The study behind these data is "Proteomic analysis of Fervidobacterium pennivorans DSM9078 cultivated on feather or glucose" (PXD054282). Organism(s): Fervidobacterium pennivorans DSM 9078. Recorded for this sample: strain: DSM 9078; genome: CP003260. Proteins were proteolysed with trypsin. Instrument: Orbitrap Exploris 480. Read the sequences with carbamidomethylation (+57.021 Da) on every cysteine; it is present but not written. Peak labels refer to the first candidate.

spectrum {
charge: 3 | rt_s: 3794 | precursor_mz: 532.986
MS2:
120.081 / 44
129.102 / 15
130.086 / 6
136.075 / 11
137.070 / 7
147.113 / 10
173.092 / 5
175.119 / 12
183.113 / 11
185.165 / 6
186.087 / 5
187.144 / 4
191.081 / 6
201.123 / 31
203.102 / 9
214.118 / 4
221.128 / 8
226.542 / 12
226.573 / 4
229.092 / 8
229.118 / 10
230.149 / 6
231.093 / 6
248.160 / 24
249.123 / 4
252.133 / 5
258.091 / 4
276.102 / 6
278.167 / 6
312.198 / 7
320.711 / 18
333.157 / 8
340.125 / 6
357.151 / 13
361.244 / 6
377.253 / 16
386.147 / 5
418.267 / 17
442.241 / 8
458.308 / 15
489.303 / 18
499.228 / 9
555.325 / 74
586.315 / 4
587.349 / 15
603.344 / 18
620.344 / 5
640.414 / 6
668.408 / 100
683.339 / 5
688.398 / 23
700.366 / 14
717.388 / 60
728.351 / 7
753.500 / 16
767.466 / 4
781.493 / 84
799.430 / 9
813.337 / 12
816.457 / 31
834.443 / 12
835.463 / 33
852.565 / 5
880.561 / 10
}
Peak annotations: {"y1": 147.113, "y2": 248.160, "y3": 361.244, "y4": 418.267, "y5": 489.303, "y6": 603.344, "y7": 717.388, "y8": 816.457, "b5": 555.325, "b5^2": 278.167, "b6": 668.408, "b7": 781.493, "b8": 880.561, "y1-18": 129.102, "y1-17": 130.086, "y2-18": 230.149, "y4-17^2": 201.123, "y6-17": 586.315, "y7-17": 700.366, "y8-17": 799.430, "a6": 640.414, "a7": 753.500, "a8": 852.565, "int(NA)": 186.087, "int(VN)": 214.118, "int(NN)": 229.092, "int(ID)": 229.118, "int(NNAG)": 357.151, "int(GRID)": 442.241}
Proposed peptide: LGRIDILVNNAGITK
Match confidence: confident, 99%
Mods: none; Formula: C70H125N21O21; Monoisotopic mass: 1595.9359 Da; Explained intensity: 63%; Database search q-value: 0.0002; Protein: Ketoreductase domain-containing protein (Ferpe_0886, H9UBV5); Species: Fervidobacterium pennivorans; Order taken from the database: L1-D5